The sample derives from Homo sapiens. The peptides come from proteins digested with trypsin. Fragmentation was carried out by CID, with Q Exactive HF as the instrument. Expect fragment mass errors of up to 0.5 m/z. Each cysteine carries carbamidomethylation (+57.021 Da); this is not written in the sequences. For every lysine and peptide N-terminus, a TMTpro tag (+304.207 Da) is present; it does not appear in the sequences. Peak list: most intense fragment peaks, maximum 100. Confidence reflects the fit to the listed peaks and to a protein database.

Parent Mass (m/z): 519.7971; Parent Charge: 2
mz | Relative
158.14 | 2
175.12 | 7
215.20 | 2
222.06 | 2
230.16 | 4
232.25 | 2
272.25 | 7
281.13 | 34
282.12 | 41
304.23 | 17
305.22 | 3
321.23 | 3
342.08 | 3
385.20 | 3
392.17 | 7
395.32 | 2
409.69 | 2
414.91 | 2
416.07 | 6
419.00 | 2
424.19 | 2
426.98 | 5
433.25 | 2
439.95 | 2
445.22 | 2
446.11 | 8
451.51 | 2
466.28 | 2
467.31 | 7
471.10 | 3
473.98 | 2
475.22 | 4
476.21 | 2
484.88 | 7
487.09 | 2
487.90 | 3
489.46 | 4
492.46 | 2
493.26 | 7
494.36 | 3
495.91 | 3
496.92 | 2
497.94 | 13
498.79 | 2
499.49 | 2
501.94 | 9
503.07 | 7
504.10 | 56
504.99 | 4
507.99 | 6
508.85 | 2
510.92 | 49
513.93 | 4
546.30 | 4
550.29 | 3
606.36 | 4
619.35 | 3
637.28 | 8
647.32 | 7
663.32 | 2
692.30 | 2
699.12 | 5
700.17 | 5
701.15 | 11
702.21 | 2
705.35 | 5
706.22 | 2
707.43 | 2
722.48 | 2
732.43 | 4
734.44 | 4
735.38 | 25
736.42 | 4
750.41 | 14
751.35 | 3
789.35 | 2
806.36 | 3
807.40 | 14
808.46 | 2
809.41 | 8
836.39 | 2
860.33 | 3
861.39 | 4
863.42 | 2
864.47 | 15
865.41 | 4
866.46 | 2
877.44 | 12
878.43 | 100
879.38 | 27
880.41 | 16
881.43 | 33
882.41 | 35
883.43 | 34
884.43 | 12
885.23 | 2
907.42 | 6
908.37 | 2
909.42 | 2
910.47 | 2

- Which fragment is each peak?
  - y1 +R, 175.12
- y2 +G, 232.25
- y6, 546.30
- y7 +T, 647.32
- b1 +S, 392.17
- b2 +T, 493.26
- b3 +G, 550.29
- b4 +S, 637.28
- b5 +L, 750.41
- b6 +G, 807.40
- b7 +G, 864.47
- y4-NH3, 385.20
- b2-H2O, 475.22
- b4-H2O, 619.35
- b5-H2O, 732.43
- precursor-H2O++, 510.92
- b5 isotope, 751.35
- b6 isotope, 808.46
- b7 isotope, 865.41

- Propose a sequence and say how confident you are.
  STGSLGGR
Match probability: 99%

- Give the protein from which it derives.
  Leucine zipper putative tumor suppressor 2 (LZTS2, Q9BRK4), residues 281 to 288.

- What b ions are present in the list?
  b1, b2, b3, b4, b5, b6 and b7.

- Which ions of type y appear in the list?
  y1, y2, y6 and y7.

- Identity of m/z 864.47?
  m/z 864.47 is assigned as b7, that is, the first 7 residues (STGSLGG), charge 1+.